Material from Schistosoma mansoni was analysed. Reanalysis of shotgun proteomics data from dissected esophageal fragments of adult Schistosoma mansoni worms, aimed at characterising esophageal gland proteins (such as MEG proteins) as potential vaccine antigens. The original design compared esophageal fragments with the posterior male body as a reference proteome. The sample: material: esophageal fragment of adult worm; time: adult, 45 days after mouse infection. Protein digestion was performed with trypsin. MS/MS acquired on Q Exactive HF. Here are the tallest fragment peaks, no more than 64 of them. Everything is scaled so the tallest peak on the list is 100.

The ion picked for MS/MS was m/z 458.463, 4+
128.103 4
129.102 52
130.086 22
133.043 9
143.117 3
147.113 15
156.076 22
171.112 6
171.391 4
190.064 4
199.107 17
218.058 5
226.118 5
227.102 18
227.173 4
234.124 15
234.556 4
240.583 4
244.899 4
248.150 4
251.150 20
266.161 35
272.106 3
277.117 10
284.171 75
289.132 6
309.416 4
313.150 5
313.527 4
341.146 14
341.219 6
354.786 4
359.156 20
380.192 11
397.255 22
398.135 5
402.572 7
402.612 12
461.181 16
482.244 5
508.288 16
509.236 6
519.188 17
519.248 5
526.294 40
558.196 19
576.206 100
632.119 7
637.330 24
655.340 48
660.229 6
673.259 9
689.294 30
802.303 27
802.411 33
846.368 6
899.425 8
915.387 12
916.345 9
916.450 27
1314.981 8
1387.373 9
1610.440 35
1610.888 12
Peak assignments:
147.11 → y1 +K
284.17 → y2 +H
397.26 → y3 +I
526.29 → y4 +E
655.34 → y5 +E
802.41 → y6 +F
916.45 → y7 +N
171.11 → b2 +IG
689.29 → b6
915.39 → b8 +PE
129.10 → y1-H2O
130.09 → y1-NH3
266.16 → y2-H2O
508.29 → y4-H2O
637.33 → y5-H2O
899.43 → y7-NH3
143.12 → a2
341.15 → int(PEN)
359.16 → int(KDD)
380.19 → int(EIH)
461.18 → int(GC[+57.0215]KD)
509.24 → int(EEIH)
519.19 → int(C[+57.0215]KDD)
519.25 → int(FEEI)
133.04 → immonium C(cam)
Peptide candidates: {"IGC[+57.0215]KDDPENFEEIHK": "very high"}
Modifications: carbamidomethylation on C3 | Calculated monoisotopic mass: 1829.8254 Da | Precursor neutral mass: 1829.823 Da | Order not fixed by the main ion series: I1-G2, C3-D6, P7-E8